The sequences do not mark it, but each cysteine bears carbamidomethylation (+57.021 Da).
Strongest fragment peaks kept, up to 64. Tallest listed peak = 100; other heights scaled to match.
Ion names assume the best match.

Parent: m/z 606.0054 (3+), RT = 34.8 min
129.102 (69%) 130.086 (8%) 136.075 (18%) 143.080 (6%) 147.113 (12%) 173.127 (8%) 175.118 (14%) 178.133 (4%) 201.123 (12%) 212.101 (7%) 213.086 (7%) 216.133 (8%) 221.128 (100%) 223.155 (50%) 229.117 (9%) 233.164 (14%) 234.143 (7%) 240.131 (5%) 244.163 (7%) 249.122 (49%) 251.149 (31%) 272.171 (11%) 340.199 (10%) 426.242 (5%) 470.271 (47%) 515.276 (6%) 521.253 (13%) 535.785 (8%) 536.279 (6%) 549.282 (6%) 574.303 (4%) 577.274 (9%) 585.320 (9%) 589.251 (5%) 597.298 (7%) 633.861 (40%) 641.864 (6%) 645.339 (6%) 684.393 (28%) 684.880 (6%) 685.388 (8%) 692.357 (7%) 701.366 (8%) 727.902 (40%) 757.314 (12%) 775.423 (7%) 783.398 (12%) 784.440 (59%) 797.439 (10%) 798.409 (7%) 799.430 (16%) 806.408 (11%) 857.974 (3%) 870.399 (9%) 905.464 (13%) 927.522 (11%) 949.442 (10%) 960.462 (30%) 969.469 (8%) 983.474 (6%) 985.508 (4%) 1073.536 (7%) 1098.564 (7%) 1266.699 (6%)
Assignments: 175.118 is y1 +R, 272.171 is y2 +P, 470.271 is y4 +PT, 684.393 is y6 +TI, 799.430 is y7 +D, 927.522 is y8 +K, 1266.699 is y11 +PNK, 633.861 is y11^2+, 727.902 is y13^2+ +ST, 784.440 is y14^2+ +I, 857.974 is y15^2+ +F, 249.122 is b2 +TF, 221.128 is a2, 173.127 is internal-IS-28, 201.123 is internal-IS, 212.101 is internal-PN, 340.199 is internal-PNK
Match: TFISTPNKKDTIPTPR
Confidence: 99%
Other candidates: none
Elemental formula: C81H134N22O25 | Calculated mass: 1814.9890 Da | Precursor mass error: +2.9 ppm | Intensity explained: 47% | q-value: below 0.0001 | Protein match: Phosphoenolpyruvate carboxykinase [GTP] (100115526, A0A7M7G288) | Location: 194-209 | Precursor neutral mass: 1814.994 Da | Order taken from the database: S4-T5, P6-K8, T11-I12, P13-T14

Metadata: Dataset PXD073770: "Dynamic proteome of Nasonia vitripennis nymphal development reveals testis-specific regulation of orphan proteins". This one is from Nasonia vitripennis. Digestion: trypsin. Instrument of acquisition: Q Exactive HF.